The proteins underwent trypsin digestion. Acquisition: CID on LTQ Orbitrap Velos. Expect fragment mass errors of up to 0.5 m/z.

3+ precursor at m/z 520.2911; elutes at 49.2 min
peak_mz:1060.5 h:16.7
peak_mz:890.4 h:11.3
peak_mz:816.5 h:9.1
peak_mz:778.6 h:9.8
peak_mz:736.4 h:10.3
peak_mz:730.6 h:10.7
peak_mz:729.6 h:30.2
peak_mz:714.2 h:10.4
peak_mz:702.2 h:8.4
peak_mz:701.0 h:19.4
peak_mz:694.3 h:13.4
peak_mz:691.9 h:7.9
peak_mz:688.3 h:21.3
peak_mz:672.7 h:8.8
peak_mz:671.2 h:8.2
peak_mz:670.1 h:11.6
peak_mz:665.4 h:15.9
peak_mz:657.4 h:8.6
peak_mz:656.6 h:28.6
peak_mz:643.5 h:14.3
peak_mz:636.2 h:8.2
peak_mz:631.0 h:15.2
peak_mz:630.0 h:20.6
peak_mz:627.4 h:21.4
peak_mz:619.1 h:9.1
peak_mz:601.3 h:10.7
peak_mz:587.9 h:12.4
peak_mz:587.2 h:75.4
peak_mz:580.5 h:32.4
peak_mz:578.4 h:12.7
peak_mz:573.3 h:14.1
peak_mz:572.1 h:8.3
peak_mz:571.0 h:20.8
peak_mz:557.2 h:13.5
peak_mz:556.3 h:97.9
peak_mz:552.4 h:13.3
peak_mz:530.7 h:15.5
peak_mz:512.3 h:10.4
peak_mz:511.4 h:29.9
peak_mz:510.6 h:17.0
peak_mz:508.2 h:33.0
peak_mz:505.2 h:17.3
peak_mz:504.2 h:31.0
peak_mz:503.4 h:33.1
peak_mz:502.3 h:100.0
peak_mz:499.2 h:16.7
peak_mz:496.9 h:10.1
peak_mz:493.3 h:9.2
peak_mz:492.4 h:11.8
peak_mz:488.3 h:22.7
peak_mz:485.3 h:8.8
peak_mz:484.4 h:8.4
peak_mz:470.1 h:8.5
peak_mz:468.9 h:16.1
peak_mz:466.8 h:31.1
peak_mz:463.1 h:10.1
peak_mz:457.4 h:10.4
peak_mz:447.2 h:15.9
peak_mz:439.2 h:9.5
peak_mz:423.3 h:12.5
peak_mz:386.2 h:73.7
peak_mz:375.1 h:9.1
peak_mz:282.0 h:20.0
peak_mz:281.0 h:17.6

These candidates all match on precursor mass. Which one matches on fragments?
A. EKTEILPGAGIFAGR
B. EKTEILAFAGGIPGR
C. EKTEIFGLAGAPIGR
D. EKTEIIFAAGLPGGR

Candidate D.

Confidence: 99%
Fragment annotation:
386.2 → y4
423.3 → y9++
466.8 → b8++
499.2 → y5
502.3 → b9++
530.7 → b10++
556.3 → y6
557.2 → y6 M+1
573.3 → a5
587.2 → b11++
601.3 → b5 or y12++
627.4 → y7
1060.5 → b10